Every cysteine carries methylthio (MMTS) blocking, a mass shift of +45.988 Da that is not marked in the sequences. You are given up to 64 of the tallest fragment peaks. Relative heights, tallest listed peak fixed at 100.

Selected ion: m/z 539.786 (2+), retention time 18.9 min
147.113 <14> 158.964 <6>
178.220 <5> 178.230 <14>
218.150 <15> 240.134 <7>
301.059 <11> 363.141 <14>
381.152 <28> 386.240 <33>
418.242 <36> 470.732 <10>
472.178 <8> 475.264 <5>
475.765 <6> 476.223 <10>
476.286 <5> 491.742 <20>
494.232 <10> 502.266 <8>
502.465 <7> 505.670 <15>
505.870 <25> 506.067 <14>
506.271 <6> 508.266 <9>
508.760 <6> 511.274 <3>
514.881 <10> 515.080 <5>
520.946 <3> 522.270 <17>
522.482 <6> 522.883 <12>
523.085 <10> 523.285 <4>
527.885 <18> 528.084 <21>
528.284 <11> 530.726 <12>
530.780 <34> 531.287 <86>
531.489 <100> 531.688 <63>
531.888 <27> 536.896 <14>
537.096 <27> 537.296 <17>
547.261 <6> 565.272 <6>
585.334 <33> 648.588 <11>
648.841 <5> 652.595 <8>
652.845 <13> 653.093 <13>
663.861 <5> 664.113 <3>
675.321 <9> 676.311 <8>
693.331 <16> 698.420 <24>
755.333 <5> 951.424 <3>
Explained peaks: 147.113 (y1+ +K), 218.150 (y2+ +A), 386.240 (y4+ +PA), 585.334 (y6+ +AQ), 698.420 (y7+ +L), 418.242 (y8++ +H), 475.264 (y9++ +N), 381.152 (b3+ +ENH), 494.232 (b4+ +L), 565.272 (b5+ +A), 693.331 (b6+ +Q), 363.141 (b3-H2O+), 476.223 (b4-H2O+), 547.261 (b5-H2O+), 675.321 (b6-H2O+), 676.311 (b6-NH3+), 530.780 (precursor-H2O++), 240.134 (PAA internal)
Best match: ENHLAQPAAK (99%)
Chemical formula: C46H75N15O15; Theoretical neutral mass: 1077.5567 Da; Share of listed intensity explained: 30%; Source protein: PR domain zinc finger protein 2 (Prdm2, A2A7B5); Protein positions: 862-871; Protein's organism: Mus musculus

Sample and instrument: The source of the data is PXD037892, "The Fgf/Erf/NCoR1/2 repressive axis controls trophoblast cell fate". The sample analysed here came from Mus musculus. Anti-FLAG M2 co-immunoprecipitation from nuclear extracts of Tbl1x-3xFlag trophoblast stem cells; on-bead trypsin/LysC digestion; nano RSLC coupled to Orbitrap Fusion Lumos or Q Exactive HF. The proteins were cleaved with trypsin. Fragmented using HCD.